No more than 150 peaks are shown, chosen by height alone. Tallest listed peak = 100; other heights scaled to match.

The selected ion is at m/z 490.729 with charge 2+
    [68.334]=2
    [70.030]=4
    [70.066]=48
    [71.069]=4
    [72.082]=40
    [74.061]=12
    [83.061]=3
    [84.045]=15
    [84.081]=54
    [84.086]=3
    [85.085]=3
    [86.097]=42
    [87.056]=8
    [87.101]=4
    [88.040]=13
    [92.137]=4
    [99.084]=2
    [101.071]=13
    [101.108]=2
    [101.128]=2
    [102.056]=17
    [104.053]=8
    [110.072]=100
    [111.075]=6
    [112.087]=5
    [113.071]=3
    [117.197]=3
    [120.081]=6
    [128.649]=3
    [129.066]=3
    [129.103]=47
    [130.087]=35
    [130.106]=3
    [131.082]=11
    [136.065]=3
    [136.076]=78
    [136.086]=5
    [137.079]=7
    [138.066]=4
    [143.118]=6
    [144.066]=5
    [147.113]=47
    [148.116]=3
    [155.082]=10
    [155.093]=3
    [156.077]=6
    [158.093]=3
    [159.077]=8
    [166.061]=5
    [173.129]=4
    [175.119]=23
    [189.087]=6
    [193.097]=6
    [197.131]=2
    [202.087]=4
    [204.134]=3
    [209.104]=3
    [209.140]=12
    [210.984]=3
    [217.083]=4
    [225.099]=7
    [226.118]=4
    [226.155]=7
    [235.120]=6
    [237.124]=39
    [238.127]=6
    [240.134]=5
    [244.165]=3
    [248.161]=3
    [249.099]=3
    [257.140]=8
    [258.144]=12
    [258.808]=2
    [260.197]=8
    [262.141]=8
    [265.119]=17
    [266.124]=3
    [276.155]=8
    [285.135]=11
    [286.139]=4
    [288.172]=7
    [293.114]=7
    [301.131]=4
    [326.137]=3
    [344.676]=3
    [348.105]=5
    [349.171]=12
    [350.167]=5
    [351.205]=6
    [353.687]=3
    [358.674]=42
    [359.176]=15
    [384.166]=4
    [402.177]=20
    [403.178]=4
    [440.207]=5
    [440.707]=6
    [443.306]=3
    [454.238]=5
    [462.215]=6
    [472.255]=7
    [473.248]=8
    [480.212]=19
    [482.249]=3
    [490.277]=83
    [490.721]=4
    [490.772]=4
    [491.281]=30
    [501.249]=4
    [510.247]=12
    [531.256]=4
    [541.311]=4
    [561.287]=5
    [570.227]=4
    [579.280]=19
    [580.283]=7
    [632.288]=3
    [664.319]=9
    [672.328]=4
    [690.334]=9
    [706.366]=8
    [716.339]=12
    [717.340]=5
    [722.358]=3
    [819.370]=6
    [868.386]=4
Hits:
* TYHVMSDK | high, 99%
Mods: none; Formula: C42H65N11O14S; Monoisotopic mass: 979.4433 Da; Bonds covered: 7 of 7; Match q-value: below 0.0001; Neutral mass: 979.443 Da; Order not fixed by the main ion series: none
Explained peaks:
72.082,immonium V
74.061,a_1
84.081,immonium K-NH3
85.085,immonium K-NH3 iso1
88.040,immonium D
101.108,immonium K
104.053,immonium M
110.072,immonium H
111.075,immonium H iso1
129.103,y_1-H2O
130.087,y_1-NH3
130.106,y_1-H2O iso1
136.076,immonium Y
137.079,immonium Y iso1
147.113,y_1
148.116,y_1 iso1
237.124,a_2
238.127,a_2 iso1
262.141,y_2
265.119,b_2
266.124,b_2 iso1
301.131,internal YH
349.171,y_3
358.674,y_6(2+)
359.176,y_6(2+) iso1
384.166,b_3-H2O
402.177,b_3
403.178,b_3 iso1
440.207,y_7(2+)
440.707,y_7(2+) iso1
473.248,a_4
480.212,y_4
501.249,b_4
579.280,y_5
580.283,y_5 iso1
632.288,b_5
716.339,y_6
717.340,y_6 iso1

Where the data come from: The digesting enzyme was trypsin. Ions fragmented via HCD.